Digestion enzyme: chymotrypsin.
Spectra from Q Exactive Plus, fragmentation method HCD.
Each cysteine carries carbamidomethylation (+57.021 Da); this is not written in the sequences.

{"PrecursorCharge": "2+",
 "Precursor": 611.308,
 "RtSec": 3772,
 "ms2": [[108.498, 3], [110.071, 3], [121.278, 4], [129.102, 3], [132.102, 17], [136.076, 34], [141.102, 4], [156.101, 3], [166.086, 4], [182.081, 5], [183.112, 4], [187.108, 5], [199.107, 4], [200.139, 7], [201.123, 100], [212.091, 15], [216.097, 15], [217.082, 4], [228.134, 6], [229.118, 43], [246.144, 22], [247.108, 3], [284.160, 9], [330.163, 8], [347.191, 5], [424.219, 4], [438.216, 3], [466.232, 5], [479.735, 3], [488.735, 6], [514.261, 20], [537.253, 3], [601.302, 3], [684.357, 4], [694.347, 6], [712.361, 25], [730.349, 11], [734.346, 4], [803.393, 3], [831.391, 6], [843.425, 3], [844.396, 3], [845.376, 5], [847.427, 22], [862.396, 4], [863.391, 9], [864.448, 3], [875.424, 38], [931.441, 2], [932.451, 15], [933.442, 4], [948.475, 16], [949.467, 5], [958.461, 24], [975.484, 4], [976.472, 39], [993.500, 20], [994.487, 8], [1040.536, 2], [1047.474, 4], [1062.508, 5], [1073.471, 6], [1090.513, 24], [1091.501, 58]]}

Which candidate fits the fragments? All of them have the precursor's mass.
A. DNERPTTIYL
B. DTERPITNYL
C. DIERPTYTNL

Option C.

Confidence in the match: 99%
What each peak is:
* 132.102 = y1
* 246.144 = y2
* 347.191 = y3
* 864.448 = y7
* 993.500 = y8
* 229.118 = b2
* 514.261 = b4
* 712.361 = b6
* 875.424 = b7
* 438.216 = b7 2+
* 976.472 = b8
* 488.735 = b8 2+
* 1090.513 = b9
* 228.134 = y2-H2O
* 847.427 = y7-NH3
* 424.219 = y7-NH3 2+
* 975.484 = y8-H2O
* 694.347 = b6-H2O
* 958.461 = b8-H2O
* 479.735 = b8-H2O 2+
* 537.253 = b9-NH3 2+
* 201.123 = a2
* 330.163 = a3
* 948.475 = a8
* 199.107 = internal-PT
* 216.097 = internal-TN
* 136.076 = Imm-Y